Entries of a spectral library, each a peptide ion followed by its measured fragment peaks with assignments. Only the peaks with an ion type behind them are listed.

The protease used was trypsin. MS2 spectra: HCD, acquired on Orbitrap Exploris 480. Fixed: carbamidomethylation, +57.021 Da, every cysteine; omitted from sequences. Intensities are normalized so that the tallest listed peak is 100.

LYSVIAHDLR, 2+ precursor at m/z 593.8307
110.071; 7% (imm. H)
136.075; 91% (imm. Y)
157.133; 9% (internal IA-CO)
175.119; 16% (y1+)
185.129; 7% (internal IA)
185.164; 19% (internal VI-CO)
213.159; 20% (internal VI)
249.159; 64% (a2+)
277.154; 27% (b2+)
288.202; 53% (y2+)
346.177; 20% (b3-H2O+)
362.709; 9% (y6++)
364.186; 21% (b3+)
412.244; 7% (y7++)
445.242; 12% (b4-H2O+)
455.758; 23% (y8++)
537.290; 15% (y9++)
540.288; 20% (y4+)
611.325; 53% (y5+)
724.407; 66% (y6+)
823.477; 19% (y7+)
899.459; 10% (b8+)
910.509; 100% (y8+)
1073.574; 12% (y9+)
Estimated confidence: confident, 99%